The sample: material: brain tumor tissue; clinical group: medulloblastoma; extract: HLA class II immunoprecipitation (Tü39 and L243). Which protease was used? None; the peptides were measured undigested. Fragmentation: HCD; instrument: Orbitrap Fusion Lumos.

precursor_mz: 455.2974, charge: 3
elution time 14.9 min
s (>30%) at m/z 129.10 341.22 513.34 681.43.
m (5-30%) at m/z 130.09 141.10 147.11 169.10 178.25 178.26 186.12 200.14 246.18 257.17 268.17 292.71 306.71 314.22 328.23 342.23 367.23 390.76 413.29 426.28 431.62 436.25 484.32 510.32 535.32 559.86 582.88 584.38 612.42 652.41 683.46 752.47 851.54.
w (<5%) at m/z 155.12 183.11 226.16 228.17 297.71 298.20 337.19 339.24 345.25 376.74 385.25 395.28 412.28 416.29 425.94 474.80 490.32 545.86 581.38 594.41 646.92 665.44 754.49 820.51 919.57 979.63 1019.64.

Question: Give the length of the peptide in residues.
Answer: 14 residues long.

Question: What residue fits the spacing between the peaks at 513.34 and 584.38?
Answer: The separation is 71.04, consistent with alanine (A) at residue mass 71.04.

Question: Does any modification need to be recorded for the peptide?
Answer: Modifications to report: none.

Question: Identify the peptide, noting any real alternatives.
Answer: AKGKKVAPAPAVVK (0.99)

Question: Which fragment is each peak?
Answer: 129.10: y1-H2O, 130.09: y1-NH3, 141.10: internal-AP-CO, 147.11: y1, 169.10: internal-AP, 183.11: b2-NH3, 186.12: internal-KG, 200.14: b2, 228.17: y2-H2O, 246.18: y2, 257.17: y5++, 268.17: internal-VAP, 297.71: b6-H2O++, 298.20: b6-NH3++, 306.71: b6++, 314.22: internal-KGK, 337.19: internal-APAP, 341.22: y7++, 342.23: b7++, 345.25: y3, 367.23: internal-PAVV, 376.74: y8++, 385.25: b4, 390.76: b8++, 413.29: internal-GKKV, 416.29: y4, 426.28: b9++, 431.62: y13+++, 436.25: internal-PAPAV, 474.80: b10++, 490.32: y10++, 510.32: b11++, 513.34: y5, 535.32: internal-PAPAVV, 545.86: y11-NH3++, 559.86: b12++, 582.88: y12++, 584.38: y6, 594.41: b6-H2O, 612.42: b6, 646.92: y13++, 665.44: b7-H2O, 681.43: y7, 683.46: b7, 752.47: y8, 851.54: b9, 979.63: y10, 1019.64: b11